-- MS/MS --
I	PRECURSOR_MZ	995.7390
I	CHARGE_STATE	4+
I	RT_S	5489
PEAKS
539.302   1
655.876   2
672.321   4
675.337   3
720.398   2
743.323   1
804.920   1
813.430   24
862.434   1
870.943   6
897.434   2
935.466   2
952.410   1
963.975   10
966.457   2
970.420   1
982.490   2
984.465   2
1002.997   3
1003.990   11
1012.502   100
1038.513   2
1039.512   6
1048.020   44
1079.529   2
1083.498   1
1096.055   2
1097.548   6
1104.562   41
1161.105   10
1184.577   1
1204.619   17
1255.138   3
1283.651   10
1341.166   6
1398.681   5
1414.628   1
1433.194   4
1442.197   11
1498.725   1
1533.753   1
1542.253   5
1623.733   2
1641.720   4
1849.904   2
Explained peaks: 539.302 (y4); 655.876 (y10^2); 672.321 (b6); 675.337 (y17^3); 720.398 (y11^2); 804.920 (y13-NH3^2); 813.430 (y13^2); 862.434 (y14-NH3^2); 870.943 (y14^2); 897.434 (b8); 935.466 (y15^2); 963.975 (y16^2); 966.457 (b9-H2O); 984.465 (b9); 1003.990 (y17-NH3^2); 1012.502 (y17^2); 1039.512 (y18-NH3^2); 1048.020 (y18^2); 1079.529 (b10-H2O); 1096.055 (y19-NH3^2); 1097.548 (b10); 1104.562 (y19^2); 1161.105 (y20^2); 1184.577 (b11); 1204.619 (y21^2); 1255.138 (y22^2); 1283.651 (y23^2); 1341.166 (y24^2); 1398.681 (y25^2); 1414.628 (b13); 1433.194 (y26-H2O^2); 1442.197 (y26^2); 1533.753 (y28-NH3^2); 1542.253 (y28^2); 1641.720 (b16-H2O)
Leading candidate: VQVETDPQSLSDDGTSLLAPGEDGEEQNIIFRHNIR
Confidence: almost certain, 99%
Modified residues: none
Formula: C168H267N49O63
Explained intensity: 95%
Bonds covered: 20 of 35
Protein: Tenascin-N (Tnn, Q80Z71)
Location: 56-91
Measured neutral mass: 3978.927 Da

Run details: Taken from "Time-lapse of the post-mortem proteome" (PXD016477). Sample source (organism): Mus musculus. Sample details: strain: CBB6F1; material: mandible (dentary); genotype: wild type; treatment: post-mortem at 21 °C; time: 24 h post-mortem. Digested with trypsin. Acquired on Q Exactive.